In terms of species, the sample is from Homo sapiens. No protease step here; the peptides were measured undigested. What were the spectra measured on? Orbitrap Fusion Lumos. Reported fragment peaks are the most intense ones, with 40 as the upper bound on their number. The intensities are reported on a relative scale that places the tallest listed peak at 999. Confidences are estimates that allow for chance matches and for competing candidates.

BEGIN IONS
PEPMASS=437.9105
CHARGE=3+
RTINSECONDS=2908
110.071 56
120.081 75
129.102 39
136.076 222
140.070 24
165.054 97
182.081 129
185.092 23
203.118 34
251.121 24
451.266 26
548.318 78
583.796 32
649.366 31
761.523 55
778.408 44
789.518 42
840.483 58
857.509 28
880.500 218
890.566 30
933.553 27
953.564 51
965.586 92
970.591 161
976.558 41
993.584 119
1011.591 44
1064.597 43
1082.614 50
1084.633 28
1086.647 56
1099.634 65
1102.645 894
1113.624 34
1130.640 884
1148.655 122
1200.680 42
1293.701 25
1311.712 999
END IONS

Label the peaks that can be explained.
182.08	y1 +Y
857.51	y6
970.59	y7 +I
1099.63	y8 +E
1200.68	y9 +T
880.50	b7
993.58	b8 +L
1130.64	b9 +H
840.48	y6-NH3
953.56	y7-NH3
1082.61	y8-NH3
976.56	b8-NH3
1113.62	b9-NH3
185.09	a2
965.59	a8
1102.65	a9
1311.71	p
110.07	imm H
136.08	imm Y

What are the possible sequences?
#1 [Gln->pyro-Glu]-QTEIRLRLHY | near certain, 99%
Further peaks fit a co-eluting peptide: FMEKETPLRY/3 at m/z 438.56, with y3 451.27, y4 548.32, y5 649.37, y6 778.41